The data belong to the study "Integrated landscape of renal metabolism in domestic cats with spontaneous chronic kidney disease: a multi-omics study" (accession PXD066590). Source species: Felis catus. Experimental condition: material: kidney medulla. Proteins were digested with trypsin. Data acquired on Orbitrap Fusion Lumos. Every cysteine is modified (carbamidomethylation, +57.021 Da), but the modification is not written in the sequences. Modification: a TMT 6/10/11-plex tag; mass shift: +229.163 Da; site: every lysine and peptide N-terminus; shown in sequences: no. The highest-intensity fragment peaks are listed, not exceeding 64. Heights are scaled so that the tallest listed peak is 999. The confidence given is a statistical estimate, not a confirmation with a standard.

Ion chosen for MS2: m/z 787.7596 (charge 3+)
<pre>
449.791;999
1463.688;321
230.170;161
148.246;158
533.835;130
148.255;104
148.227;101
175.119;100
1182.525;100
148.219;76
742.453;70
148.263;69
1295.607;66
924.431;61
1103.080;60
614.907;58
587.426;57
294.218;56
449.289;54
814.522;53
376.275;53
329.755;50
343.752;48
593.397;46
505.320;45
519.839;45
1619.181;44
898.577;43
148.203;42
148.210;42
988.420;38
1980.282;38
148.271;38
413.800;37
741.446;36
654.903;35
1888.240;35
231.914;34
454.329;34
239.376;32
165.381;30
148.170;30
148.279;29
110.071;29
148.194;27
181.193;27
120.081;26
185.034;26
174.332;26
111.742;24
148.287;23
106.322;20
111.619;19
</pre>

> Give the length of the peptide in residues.
16 residues long.

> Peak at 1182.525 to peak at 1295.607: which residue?
Difference 113.082, in line with leucine or isoleucine (L/I) (residue mass 113.084).

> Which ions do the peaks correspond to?
b4++ = 449.791 | y12 = 1463.688 | cleaved tag = 230.170 | b6++ = 533.835 | y1 = 175.119 | y9 = 1182.525 | y10 = 1295.607 | y7 = 924.431 | b1 = 587.426 | b1++ = 294.218 | b2++ = 343.752 | b4 = 898.577 | b8++ = 654.903 | immonium F = 120.081

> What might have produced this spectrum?
- KVPDPALEESFQQMQR (99%)

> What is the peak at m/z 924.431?
m/z 924.431 represents y7, namely the last 7 residues (SFQQMQR), charge 1+.

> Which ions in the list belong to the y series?
y1, y7, y9, y10 and y12.

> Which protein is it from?
Periplakin (PPL, A0ABI7WEE3), residues 953 to 968.

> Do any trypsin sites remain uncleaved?
Cleavage was missed after K1, for a total of 1.